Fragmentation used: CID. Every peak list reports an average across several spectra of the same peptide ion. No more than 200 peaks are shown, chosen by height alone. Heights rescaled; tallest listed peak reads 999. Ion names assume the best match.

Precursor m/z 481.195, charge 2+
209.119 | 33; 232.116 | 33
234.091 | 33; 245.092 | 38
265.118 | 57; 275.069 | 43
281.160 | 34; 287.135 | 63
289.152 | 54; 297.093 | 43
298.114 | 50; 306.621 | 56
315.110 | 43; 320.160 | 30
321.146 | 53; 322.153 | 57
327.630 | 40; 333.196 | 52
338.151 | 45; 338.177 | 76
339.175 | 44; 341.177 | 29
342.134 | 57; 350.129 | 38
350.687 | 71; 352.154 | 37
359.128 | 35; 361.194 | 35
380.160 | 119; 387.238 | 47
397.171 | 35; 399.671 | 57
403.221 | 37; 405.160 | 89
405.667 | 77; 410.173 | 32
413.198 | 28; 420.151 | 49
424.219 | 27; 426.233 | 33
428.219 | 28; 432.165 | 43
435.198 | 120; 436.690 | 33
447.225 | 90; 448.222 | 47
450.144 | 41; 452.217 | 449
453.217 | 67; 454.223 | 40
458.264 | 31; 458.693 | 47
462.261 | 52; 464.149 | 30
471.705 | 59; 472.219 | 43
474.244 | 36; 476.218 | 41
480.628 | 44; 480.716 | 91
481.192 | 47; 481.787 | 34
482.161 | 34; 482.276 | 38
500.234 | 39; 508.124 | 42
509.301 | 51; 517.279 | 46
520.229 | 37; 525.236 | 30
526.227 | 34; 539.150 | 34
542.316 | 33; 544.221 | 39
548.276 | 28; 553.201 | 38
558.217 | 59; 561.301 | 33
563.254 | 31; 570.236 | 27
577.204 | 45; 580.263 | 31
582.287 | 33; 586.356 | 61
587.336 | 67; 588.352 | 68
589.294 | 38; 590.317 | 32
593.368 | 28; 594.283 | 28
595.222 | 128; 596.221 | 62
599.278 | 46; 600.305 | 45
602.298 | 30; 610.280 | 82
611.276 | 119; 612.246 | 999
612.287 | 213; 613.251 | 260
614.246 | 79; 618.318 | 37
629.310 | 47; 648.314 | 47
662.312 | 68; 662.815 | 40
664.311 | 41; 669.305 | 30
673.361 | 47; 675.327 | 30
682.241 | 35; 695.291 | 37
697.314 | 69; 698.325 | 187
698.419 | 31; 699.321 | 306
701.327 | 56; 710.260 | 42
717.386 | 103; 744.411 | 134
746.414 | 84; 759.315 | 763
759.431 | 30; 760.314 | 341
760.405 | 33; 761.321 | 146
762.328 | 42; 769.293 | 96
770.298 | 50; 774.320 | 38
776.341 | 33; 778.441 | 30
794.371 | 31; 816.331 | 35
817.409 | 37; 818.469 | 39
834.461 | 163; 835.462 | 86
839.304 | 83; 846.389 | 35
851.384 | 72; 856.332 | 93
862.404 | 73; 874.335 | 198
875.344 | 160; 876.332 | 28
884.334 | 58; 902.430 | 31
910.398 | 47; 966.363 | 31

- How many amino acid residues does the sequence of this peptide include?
  It contains 7 residues.

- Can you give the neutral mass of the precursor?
  Computed: 960.375 Da. Method: (m/z − 1.00728) × 2.

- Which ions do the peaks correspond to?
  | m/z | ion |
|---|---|
| 338.177 | y2 +YR |
| 452.217 | y3 +N |
| 612.246 | y4 +C[Carbamidomethyl] |
| 759.315 | y5 +F |
| 380.160 | y5²⁺ |
| 874.335 | y6 +D |
| 350.129 | b3 +SDF |
| 321.146 | y2-NH3 |
| 435.198 | y3-NH3 |
| 595.222 | y4-NH3 |
| 298.114 | y4-NH3²⁺ |
| 856.332 | y6-H2O |
| 481.192 | p²⁺ |
| 453.217 | y3 13C |
| 454.223 | y3 13C2 |
| 596.221 | y4-NH3 13C |
| 613.251 | y4 13C |
| 614.246 | y4 13C2 |
| 760.314 | y5 13C |
| 761.321 | y5 13C2 |
| 762.328 | y5 13C3 |
| 875.344 | y6 13C |

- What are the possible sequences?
  SDFC[Carbamidomethyl]NYR (very high, 99%)